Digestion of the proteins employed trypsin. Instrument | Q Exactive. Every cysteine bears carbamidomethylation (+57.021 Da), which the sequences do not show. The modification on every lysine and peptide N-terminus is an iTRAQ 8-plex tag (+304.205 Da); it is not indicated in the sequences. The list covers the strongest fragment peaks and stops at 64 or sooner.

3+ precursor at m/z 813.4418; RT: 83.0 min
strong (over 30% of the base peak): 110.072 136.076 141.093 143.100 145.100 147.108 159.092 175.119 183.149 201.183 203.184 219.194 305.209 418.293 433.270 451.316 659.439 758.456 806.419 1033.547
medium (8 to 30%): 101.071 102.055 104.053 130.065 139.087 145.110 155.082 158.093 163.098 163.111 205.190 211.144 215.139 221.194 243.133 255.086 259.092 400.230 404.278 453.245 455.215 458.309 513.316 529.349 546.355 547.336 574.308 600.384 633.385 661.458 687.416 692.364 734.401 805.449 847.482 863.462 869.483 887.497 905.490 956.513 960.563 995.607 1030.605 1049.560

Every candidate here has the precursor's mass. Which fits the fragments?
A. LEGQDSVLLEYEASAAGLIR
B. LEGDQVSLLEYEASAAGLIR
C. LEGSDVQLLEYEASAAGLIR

LEGSDVQLLEYEASAAGLIR, candidate C. Matched b and y ions by option: 10 for A, 10 for B and 12 for C.

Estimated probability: 0.99
Interpreted peaks:
175.119  y1
418.293  b1
136.076  imm Y
806.419  b5
1033.547  b7
758.456  y8
102.055  imm E
101.071  imm Q
869.483  y9-H2O
905.490  b6
887.497  y9
687.416  y7
547.336  b2
458.309  y4
600.384  y6
529.349  y5
158.093  y1-NH3